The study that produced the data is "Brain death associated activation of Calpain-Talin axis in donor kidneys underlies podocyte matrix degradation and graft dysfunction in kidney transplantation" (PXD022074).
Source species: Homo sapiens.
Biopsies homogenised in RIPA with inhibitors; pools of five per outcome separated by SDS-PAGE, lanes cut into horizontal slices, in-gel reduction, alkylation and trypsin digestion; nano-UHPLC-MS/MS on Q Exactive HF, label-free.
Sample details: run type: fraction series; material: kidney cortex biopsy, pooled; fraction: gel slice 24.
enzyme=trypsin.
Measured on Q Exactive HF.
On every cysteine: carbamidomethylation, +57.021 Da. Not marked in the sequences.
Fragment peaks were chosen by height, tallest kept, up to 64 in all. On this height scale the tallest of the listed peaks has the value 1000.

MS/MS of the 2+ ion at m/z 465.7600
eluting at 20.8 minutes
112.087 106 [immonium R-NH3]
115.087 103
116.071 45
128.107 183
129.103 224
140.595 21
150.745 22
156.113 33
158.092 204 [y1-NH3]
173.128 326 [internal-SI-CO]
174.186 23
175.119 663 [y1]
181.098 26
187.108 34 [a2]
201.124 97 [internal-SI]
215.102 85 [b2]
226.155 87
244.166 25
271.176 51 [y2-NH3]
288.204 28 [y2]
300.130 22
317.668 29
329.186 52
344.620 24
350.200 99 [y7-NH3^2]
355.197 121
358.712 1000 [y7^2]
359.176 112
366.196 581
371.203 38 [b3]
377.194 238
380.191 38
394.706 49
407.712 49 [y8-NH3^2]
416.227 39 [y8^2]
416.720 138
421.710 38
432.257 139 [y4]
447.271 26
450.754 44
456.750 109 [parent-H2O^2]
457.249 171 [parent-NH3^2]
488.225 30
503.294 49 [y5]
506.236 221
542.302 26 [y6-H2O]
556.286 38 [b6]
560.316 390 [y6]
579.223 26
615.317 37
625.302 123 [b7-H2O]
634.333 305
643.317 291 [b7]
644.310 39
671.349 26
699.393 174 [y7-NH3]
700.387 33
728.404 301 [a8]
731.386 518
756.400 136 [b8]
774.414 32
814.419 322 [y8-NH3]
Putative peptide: VDRGAGSIR
Assignment confidence: near certain, 99%
Alternative assignments: nothing close
Molecular formula: C37H67N15O13
Calculated mass: 929.5043 Da
Matched intensity: 59%
From protein: ATPase inhibitor, mitochondrial (ATP5IF1, Q9UII2)
Position in protein: 33-41
Species: Homo sapiens
Precursor neutral mass: 929.505 Da
Stretches of unproven order: none